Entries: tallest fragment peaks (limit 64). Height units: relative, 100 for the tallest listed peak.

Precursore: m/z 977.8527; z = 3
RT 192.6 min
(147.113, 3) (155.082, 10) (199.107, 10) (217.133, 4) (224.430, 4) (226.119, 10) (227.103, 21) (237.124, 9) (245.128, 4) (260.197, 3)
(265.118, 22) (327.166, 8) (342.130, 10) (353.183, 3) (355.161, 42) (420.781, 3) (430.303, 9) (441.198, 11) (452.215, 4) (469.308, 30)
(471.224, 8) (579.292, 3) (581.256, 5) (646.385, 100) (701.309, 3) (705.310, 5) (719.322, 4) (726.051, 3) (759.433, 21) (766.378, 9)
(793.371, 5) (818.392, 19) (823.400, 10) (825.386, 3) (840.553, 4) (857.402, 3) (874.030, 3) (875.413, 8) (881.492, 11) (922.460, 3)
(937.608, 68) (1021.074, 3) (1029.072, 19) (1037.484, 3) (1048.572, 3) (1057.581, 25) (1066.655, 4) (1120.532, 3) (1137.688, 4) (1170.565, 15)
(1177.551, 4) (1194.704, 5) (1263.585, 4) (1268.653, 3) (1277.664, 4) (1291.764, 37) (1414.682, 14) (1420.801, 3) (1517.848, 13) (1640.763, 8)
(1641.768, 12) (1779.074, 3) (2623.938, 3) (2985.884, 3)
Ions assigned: {"646.385": "y13(2+)", "937.608": "y9", "355.161": "int. EPGA", "1291.764": "y13", "469.308": "y9(2+)", "1057.581": "y21(2+)", "265.118": "b2", "759.433": "y15(2+)", "227.103": "int. PE", "818.392": "b7", "1029.072": "y20(2+)", "1170.565": "b11", "1414.682": "b13", "1517.848": "y15", "881.492": "y17(2+)", "441.198": "int. PDEV", "342.130": "int. PDE", "155.082": "int. GP", "199.107": "int. PT", "226.119": "int. PGA", "237.124": "a2", "430.303": "y4", "875.413": "b8", "471.224": "int. PFPE", "581.256": "int. PEPGAE", "1194.704": "y12", "719.322": "b6", "245.128": "int. PF", "1066.655": "y10", "1277.664": "y25(2+)", "217.133": "int. PF-CO", "1137.688": "y11", "452.215": "int. PEPGA", "840.553": "y8", "353.183": "int. GPPT", "1048.572": "y21-H2O(2+)", "857.402": "b8-H2O", "147.113": "y1", "1420.801": "y14", "420.781": "y8(2+)", "260.197": "y2", "701.309": "b6-H2O"}
Best match: TYLPDEVGPPTPFPEPGAEPPLTVGLLK (prob. 0.99)
Modifications: none
Mass error: +1.5 ppm
Cleavages seen: 17 of 27
Protein's organism: Homo sapiens
Measured neutral mass: 2930.536 Da
Order taken from the database: T1-Y2, P4-E6, P9-T11, P12-F13, P21-V24, G25-L26

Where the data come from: Derived from Homo sapiens. Experimental condition: material: cells; strain: 143B.TK- and its rho0 derivative (mixed); method: SILAC labelling, Q Exactive; silac mix: rho0 cells versus parental 143B.TK- cells. Cleavage enzyme: trypsin. The fragments were produced by HCD.